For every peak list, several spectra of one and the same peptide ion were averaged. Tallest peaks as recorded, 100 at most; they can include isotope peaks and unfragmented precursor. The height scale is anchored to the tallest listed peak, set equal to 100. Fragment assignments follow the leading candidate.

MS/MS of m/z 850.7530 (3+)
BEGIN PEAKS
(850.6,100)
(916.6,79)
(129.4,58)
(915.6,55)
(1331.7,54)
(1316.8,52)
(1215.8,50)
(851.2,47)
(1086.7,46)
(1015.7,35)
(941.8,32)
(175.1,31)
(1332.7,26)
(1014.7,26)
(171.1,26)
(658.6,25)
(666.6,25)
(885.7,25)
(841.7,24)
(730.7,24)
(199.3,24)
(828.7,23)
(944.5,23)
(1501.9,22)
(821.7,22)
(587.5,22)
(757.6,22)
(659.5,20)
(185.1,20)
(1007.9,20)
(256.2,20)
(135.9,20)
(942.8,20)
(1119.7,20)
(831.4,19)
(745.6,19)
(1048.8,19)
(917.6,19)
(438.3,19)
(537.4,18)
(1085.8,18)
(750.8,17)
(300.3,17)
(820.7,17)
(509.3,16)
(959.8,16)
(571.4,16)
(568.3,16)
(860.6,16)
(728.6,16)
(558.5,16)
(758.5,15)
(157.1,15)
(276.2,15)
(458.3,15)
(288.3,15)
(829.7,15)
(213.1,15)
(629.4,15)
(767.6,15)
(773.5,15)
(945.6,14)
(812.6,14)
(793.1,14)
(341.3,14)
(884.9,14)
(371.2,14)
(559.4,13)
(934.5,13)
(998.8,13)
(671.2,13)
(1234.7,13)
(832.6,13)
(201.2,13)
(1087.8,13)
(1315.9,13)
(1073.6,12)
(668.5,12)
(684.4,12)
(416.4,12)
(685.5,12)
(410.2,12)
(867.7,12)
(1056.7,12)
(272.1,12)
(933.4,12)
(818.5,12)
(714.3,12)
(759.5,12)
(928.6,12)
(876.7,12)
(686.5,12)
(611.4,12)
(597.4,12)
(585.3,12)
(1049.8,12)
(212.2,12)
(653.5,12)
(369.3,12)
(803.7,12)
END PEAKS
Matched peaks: 175.1 (y1), 587.5 (y5), 773.5 (y7), 1119.7 (y10), 1234.7 (y11), 1331.7 (y12), 666.6 (y12^2), 730.7 (y13^2), 860.6 (y15^2), 1007.9 (y17^2), 438.3 (b4), 537.4 (b5), 684.4 (b6), 831.4 (b7), 416.4 (b7^2), 944.5 (b8), 1316.8 (b11), 157.1 (y1-H2O), 668.5 (y6-H2O), 1073.6 (b9-H2O), 832.6 (b7+i), 945.6 (b8+i), 1332.7 (y12+i)
Ranked matches:
  GQDHVFFLFKPDC(cam)GESVALIDR, probability 0.99
Mods: carbamidomethylation on C13; Cleavages seen: 12 of 21; Order not shown by the fragments: G1-H4, C13-E15, S16-V17, A18-D21

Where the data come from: The sample was prepared from Zea mays. Peptide fragmentation: HCD. Expect fragment mass errors of up to 0.5 m/z.